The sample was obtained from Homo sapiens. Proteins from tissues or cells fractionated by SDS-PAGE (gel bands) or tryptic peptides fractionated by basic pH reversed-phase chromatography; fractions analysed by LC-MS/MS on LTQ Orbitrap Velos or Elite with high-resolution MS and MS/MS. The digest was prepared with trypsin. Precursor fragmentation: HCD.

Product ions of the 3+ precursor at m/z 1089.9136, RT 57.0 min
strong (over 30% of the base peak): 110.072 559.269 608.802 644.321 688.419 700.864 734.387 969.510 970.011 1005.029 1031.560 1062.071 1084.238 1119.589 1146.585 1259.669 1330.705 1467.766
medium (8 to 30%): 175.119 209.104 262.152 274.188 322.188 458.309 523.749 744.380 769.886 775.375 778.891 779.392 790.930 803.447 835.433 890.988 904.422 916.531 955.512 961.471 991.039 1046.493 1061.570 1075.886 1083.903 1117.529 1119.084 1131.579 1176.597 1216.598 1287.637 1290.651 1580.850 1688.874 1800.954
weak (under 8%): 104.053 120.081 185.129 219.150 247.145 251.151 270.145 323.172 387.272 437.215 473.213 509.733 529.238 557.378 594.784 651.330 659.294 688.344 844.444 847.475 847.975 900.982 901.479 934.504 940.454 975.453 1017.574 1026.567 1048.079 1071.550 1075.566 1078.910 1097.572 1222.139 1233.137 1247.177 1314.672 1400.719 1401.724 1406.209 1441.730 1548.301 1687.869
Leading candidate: VFAARDDEAAAVALSSLIHALDDLDMVAIVR
Assignment confidence: 0.99
PTMs: none
Calculated mass: 3266.6969 Da
Precursor error: +6.7 ppm
Matched intensity: 90%
From protein: X-ray repair cross-complementing protein 5 (XRCC5, P13010)
Location: 364-394
Taxon: Homo sapiens
Interpreted peaks:
104.05: immonium M
110.07: immonium H
120.08: immonium F
175.12: y1+
185.13: int AL
209.10: int HA
219.15: a2+
247.15: b2+
251.15: int IH
274.19: y2+
322.19: int IHA
387.27: y3+
437.22: int HALD
458.31: y4+
523.75: b10++
557.38: y5+
559.27: b11++
608.80: b12++
644.32: b13++
688.42: y6+
700.86: b14++
734.39: y13++
744.38: b15++
775.38: b7+
778.89: b16-H2O++
779.39: b16-H2O++ M+1
790.93: y14++
803.45: y7+
835.43: b17-H2O++
844.44: b17++
847.48: y15++
847.98: y15++ M+1
890.99: y16++
900.98: b18++
901.48: b18++ M+1
904.42: b8+
916.53: y8+
934.50: y17++
969.51: b19++
970.01: b19++ M+1
975.45: b9+
991.04: y18++
1005.03: b20++
1026.57: y19++
1031.56: y9+
1046.49: b10+
1061.57: b21++
1062.07: b21++ M+1
1083.90: prec-H2O+++
1084.24: prec-NH3+++
1117.53: b11+
1119.08: b22++
1119.59: b22++ M+1
1146.59: y10+
1176.60: b23++
1216.60: b12+
1233.14: b24++
1247.18: y24++
1259.67: y11+
1287.64: b13+
1290.65: b25++
1330.71: y12+
1400.72: b14+
1401.72: b14+ M+1
1467.77: y13+
1580.85: y14+
1687.87: b17+
1688.87: b17+ M+1
1800.95: b18+